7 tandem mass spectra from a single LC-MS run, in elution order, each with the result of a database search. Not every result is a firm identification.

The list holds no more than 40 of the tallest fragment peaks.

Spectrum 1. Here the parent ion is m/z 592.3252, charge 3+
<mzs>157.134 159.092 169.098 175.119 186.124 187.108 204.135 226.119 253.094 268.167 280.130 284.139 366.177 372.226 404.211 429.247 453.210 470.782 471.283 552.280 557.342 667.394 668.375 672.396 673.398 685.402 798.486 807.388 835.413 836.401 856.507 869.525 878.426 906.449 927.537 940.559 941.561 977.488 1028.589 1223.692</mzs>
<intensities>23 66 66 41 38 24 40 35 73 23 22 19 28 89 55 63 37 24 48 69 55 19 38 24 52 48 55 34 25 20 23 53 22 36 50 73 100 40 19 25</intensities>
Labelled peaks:
204.135,y1
429.247,y3
557.342,y4
685.402,y5
798.486,y6
869.525,y7
940.559,y8
470.782,y8++
1223.692,y10
187.108,b2
552.280,b5
835.413,b7
906.449,b8
977.488,b9
186.124,y1-H2O
668.375,y5-NH3
169.098,b2-H2O
226.119,internal-PQ
253.094,internal-HD
284.139,internal-PW
366.177,internal-IHD
453.210,internal-SIHD
159.092,imm W
Candidates:
* VSIHDPWAALQKPQK[Carbamidomethyl] - medium
Precursor neutral mass: 1773.954 Da

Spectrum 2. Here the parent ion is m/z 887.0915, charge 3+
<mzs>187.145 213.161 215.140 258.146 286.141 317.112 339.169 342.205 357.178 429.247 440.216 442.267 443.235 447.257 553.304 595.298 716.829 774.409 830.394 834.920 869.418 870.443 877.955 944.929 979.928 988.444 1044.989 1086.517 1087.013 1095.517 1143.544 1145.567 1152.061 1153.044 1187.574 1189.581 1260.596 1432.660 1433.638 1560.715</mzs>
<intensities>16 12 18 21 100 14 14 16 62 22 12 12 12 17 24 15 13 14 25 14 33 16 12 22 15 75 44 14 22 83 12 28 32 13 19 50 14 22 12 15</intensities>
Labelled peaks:
447.257,y4
1145.567,y11
1260.596,y12
1432.660,y14
716.829,y14++
1560.715,y15
830.394,y16++
944.929,y18++
988.444,y19++
1044.989,y20++
1095.517,y21++
1152.061,y22++
1187.574,y23++
286.141,b3
357.178,b4
429.247,y4-H2O
979.928,y19-NH3++
1143.544,y22-NH3++
339.169,b4-H2O
553.304,b6-H2O
258.146,a3
187.145,internal-LT-CO
215.140,internal-LT
317.112,internal-SND
Candidates:
* DGLALTLSNDVQGDDGRPAYGD[Dehydrated]GKDK - very low
* DGLALTLSNDVQGDDGRPAYGDGKD[Dehydrated]K - very low
Too few site-determining ions to place the modification firmly.
Precursor neutral mass: 2658.253 Da

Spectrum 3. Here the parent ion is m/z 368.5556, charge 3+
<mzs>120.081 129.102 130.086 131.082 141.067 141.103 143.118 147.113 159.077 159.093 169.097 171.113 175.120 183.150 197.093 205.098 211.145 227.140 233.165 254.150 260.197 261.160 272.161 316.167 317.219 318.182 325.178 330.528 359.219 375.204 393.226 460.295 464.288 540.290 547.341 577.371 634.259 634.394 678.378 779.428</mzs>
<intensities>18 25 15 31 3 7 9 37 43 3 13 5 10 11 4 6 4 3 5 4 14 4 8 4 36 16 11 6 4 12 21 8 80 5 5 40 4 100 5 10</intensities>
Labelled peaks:
147.113,y1
260.197,y2
317.219,y3
464.288,y4
577.371,y5
129.102,y1-H2O
130.086,y1-NH3
318.182,internal-LFG
120.081,imm F
Candidates:
* QLERLFGIK - fairly high
Bonds covered: 5 of 8
Precursor neutral mass: 1102.645 Da

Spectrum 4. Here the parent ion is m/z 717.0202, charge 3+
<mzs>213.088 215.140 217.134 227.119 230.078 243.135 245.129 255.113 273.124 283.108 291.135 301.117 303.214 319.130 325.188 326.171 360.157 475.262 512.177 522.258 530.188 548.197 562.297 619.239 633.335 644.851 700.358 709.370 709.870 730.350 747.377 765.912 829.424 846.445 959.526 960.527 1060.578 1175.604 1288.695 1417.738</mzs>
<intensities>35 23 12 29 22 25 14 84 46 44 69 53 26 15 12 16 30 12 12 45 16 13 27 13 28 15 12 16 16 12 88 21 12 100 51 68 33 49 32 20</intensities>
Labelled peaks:
303.214,y2
475.262,y4
562.297,y5
633.335,y6
747.377,y7
846.445,y8
959.526,y9
1060.578,y10
1175.604,y11
1288.695,y12
644.851,y12++
1417.738,y13
709.370,y13++
765.912,y14++
319.130,b2
548.197,b4
619.239,b5
730.350,y7-NH3
829.424,y8-NH3
700.358,y13-H2O++
301.117,b2-H2O
530.188,b4-H2O
291.135,a2
215.140,internal-TI
230.078,internal-ND
243.135,internal-LE
709.870,y13++ M+1
Candidates:
* [Acetyl]-EFNDALELDTIVNASGDRK - fairly high
Bonds covered: 14 of 18
Protein's organism: Bombyx mori
Precursor neutral mass: 2148.039 Da

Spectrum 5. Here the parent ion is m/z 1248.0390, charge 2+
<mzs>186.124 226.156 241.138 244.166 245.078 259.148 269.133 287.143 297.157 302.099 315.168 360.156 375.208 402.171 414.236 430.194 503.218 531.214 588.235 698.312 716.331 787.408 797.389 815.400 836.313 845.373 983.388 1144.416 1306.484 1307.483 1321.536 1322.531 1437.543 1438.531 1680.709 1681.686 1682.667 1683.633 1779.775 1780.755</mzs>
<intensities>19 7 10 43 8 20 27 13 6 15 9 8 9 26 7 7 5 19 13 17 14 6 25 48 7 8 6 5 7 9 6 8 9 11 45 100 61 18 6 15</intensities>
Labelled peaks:
244.166,y2
375.208,y3
845.373,y6
1321.536,y10
287.143,b2
402.171,b3
531.214,b4
588.235,b5
716.331,b6
815.400,b7
226.156,y2-H2O
269.133,b2-H2O
797.389,b7-H2O
1780.755,b15-NH3
259.148,a2
503.218,a4
787.408,a7
186.124,internal-GK
245.078,internal-DE
297.157,internal-EGK-H2O
302.099,internal-DEG
315.168,internal-EGK
360.156,internal-PFD
414.236,internal-EGKV
430.194,internal-DEGK
1322.531,y10 M+1
Candidates:
* [Delta:H(2)C(2)]-M[Oxidation]LDEGKVPFDMSEEFC[Carbamidomethyl]YMPK - fairly high
Bonds covered: 10 of 19
Precursor neutral mass: 2494.063 Da

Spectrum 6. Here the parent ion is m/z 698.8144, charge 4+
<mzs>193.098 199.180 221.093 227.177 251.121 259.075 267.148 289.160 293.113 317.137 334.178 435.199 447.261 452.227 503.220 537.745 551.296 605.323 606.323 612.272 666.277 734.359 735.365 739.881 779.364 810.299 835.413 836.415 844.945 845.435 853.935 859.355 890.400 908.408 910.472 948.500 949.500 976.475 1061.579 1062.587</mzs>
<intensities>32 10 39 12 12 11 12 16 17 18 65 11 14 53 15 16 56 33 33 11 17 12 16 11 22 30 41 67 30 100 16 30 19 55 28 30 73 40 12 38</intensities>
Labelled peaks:
289.160,y2
452.227,y3
551.296,y4
845.435,y6
976.475,y7
317.137,b2
503.220,b3
666.277,b4
779.364,b5
908.408,b6
612.272,b9++
859.355,b13++
435.199,y3-NH3
890.400,b6-H2O
537.745,b8-H2O++
293.113,internal-YE
Candidates:
* [Acetyl]-HHWYLEPSMYESDVMFFVYNR - fairly high
Bonds covered: 12 of 20
Precursor neutral mass: 2791.228 Da

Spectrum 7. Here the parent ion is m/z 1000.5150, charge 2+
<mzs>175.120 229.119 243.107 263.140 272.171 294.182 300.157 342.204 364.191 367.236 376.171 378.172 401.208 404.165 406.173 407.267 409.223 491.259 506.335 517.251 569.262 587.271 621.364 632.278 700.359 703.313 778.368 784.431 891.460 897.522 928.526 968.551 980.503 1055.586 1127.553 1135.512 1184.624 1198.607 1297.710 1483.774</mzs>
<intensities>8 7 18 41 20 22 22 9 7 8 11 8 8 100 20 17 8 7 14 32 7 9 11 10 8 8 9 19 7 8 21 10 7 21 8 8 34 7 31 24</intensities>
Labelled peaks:
294.182,y2
407.267,y3
506.335,y4
621.364,y5
784.431,y6
968.551,y8
1055.586,y9
1184.624,y10
1297.710,y11
1483.774,y13
404.165,b3
517.251,b4
632.278,b5
703.313,b6
376.171,a3
229.119,internal-LD
300.157,internal-LDA
342.204,internal-LLD
401.208,internal-AIES
Candidates:
* C[Pyro-carbamidomethyl]FLLDAIESAIYDVIFK - medium
Precursor neutral mass: 1999.015 Da

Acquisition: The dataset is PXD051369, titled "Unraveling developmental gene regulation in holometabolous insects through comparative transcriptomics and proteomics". Taxon: Bombyx mori. Experimental condition: material: whole animal; time: pupa, day 3 post-pupation; stage: pupa. Proteolysis was carried out with trypsin. Precursors were fragmented using HCD; instrument: Orbitrap Exploris 480.